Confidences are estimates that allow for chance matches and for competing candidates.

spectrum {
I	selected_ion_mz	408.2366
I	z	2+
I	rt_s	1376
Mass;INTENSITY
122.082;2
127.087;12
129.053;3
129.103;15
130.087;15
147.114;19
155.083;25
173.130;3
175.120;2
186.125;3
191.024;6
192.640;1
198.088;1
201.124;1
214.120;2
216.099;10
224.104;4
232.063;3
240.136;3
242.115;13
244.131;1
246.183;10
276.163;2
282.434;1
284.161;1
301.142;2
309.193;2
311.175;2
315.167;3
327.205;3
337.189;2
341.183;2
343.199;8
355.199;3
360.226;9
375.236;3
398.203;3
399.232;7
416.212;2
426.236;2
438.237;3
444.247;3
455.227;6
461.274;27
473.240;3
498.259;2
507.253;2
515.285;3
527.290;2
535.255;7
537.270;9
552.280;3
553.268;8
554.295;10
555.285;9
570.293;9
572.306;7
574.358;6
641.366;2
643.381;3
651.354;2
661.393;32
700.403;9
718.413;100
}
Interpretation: PGSLTNVK
Confidence: 99%
Modifications: none | Monoisotopic mass: 814.4549 Da | Share of listed intensity explained: 77% | Order not fixed by the main ion series: none
Identified fragments:
m/z 147.11: y1
m/z 246.18: y2
m/z 360.23: y3
m/z 461.27: y4
m/z 574.36: y5
m/z 661.39: y6
m/z 718.41: y7
m/z 155.08: b2
m/z 242.12: b3
m/z 355.20: b4
m/z 570.29: b6
m/z 129.10: y1-H2O
m/z 130.09: y1-NH3
m/z 343.20: y3-NH3
m/z 444.25: y4-NH3
m/z 643.38: y6-H2O
m/z 700.40: y7-H2O
m/z 224.10: b3-H2O
m/z 337.19: b4-H2O
m/z 438.24: b5-H2O
m/z 552.28: b6-H2O
m/z 553.27: b6-NH3
m/z 651.35: b7-H2O
m/z 127.09: a2
m/z 214.12: a3
m/z 327.21: a4
m/z 399.23: parent-H2O^2+
m/z 173.13: SL-CO internal
m/z 198.09: TN-H2O internal
m/z 201.12: SL internal
m/z 216.10: TN internal
m/z 315.17: TNV internal

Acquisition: The biological source of the sample is Homo sapiens. Fragmentation by HCD.